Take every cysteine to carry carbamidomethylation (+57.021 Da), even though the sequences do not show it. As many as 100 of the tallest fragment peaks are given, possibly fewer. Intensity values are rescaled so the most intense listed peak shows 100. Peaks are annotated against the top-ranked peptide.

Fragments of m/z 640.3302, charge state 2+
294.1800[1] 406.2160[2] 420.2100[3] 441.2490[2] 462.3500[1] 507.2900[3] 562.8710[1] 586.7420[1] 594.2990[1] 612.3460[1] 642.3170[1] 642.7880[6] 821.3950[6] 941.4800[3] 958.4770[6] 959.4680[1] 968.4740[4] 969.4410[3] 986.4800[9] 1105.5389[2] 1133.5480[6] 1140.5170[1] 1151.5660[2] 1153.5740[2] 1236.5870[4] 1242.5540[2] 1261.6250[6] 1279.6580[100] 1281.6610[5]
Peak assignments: 294.1800 -> y2 +FK; 441.2490 -> y3 +F; 420.2100 -> b8++; 986.4800 -> b9 +F; 1133.5480 -> b10 +F; 1105.5389 -> y10-H2O; 821.3950 -> b8-H2O; 968.4740 -> b9-H2O; 1279.6580 -> p
Call: RNVHSGSTFFK
Confidence: strong
Chemical formula: C57H86N18O16
Theoretical neutral mass: 1278.6469 Da
Error: -0.8 ppm
Intensity explained: 72%
Backbone bonds with an ion: 3 of 10
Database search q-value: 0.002
Protein's organism: Homo sapiens
Residues whose order the peaks leave open: R1-T8

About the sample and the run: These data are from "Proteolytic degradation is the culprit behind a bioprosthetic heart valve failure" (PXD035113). The material is from Homo sapiens. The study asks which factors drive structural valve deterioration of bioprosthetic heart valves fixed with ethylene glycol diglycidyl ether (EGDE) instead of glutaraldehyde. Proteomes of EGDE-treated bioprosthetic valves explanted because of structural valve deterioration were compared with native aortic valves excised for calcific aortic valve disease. Digested with trypsin. Run on maXis.